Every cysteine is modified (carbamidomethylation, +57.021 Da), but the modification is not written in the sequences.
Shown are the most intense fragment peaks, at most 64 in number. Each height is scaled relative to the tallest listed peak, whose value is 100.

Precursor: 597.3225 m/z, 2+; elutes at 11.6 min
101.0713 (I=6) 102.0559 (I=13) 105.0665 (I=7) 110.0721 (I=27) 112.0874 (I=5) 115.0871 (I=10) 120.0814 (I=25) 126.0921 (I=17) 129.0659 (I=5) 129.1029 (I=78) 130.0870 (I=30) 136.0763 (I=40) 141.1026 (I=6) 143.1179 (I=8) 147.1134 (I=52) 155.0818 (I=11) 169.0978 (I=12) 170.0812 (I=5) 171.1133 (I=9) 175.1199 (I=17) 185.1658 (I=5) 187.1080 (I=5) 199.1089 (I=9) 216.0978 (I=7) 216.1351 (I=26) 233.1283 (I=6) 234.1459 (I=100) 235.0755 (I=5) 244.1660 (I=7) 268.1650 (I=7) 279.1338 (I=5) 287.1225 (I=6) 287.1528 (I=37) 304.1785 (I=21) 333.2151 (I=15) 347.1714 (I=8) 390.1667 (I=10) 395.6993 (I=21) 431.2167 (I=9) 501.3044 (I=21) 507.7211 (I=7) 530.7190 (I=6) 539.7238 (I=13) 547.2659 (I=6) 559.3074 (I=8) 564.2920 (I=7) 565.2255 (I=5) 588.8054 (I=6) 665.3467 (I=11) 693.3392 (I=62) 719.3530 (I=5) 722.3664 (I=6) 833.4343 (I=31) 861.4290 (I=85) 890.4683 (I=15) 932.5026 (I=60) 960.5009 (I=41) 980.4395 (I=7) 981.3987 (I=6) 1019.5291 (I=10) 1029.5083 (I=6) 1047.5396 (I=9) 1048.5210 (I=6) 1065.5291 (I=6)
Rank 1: FRPYEPAVSK (prob. 0.99)
Molecular formula: C56H84N14O15 | Matched intensity: 79% | Order not shown by the fragments: F1-R2, P3-Y4
Matched peaks: imm E at 102.0559, imm R-NH3 at 112.0874, imm F at 120.0814, y1-H2O at 129.1029, y1-NH3 at 130.0870, imm Y at 136.0763, internal PA-CO at 141.1026, internal AV-CO at 143.1179, y1 at 147.1134, internal PA at 169.0978, internal AV at 171.1133, internal VS at 187.1080, y2-H2O at 216.1351, y2 at 234.1459, internal PAV at 268.1650, b2-NH3 at 287.1528, b2 at 304.1785, y3 at 333.2151, b5^2+ at 347.1714, internal PYE at 390.1667, b6^2+ at 395.6993, b7^2+ at 431.2167, y5 at 501.3044, b4-NH3 at 547.2659, b4 at 564.2920, precursor-NH3^2+ at 588.8054, a5 at 665.3467, b5 at 693.3392, a7 at 833.4343, b7 at 861.4290, y8 at 890.4683, a8 at 932.5026, b8 at 960.5009, a9 at 1019.5291, b9 at 1047.5396

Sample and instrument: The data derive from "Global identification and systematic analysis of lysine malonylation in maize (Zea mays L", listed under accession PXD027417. The origin of the sample is Zea mays. Qualitative survey of lysine malonylation in maize young leaves. Leaf protein pooled from three plants was digested, fractionated and enriched with an anti-malonyllysine antibody, then analysed by LC-MS/MS to map malonylation sites; there is no comparison between conditions. Recorded for this sample: strain: Qingnong-11; material: young leaves; time: four-leaf stage; setting: greenhouse, 25 °C; extract: anti-malonyllysine antibody enrichment of tryptic peptides. Cleavage enzyme: trypsin. Acquired on Q Exactive Plus with HCD.